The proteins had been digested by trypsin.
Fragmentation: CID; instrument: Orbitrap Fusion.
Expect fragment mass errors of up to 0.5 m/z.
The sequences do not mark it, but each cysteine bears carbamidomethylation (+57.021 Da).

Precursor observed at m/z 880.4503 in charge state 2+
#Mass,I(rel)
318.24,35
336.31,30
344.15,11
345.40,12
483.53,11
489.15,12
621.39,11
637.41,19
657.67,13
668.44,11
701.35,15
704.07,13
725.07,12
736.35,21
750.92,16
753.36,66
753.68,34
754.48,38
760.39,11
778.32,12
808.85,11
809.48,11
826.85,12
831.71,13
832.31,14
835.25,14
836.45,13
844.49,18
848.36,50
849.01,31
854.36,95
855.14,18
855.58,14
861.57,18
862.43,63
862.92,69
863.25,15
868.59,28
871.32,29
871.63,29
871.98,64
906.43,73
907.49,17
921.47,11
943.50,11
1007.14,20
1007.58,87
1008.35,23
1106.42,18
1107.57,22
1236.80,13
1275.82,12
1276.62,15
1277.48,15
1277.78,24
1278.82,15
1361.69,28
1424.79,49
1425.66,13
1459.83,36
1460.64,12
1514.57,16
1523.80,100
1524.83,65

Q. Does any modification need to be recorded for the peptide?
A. Yes. Mods: oxidation on M12.

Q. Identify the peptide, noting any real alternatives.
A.
#1 HVVFGNVTPETM[Oxidation]SVVK [firm]

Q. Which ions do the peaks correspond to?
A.
345.40	y3
809.48	y7
906.43	y8
1007.58	y9
1106.42	y10
1277.78	y12
1424.79	y13
1523.80	y14
336.31	b3
483.53	b4
753.36	b7
854.36	b8
318.24	b3-H2O
637.41	b6-NH3
736.35	b7-NH3
871.32	p-H2O++
907.49	y8 iso1
1278.82	y12 iso1
1425.66	y13 iso1
1524.83	y14 iso1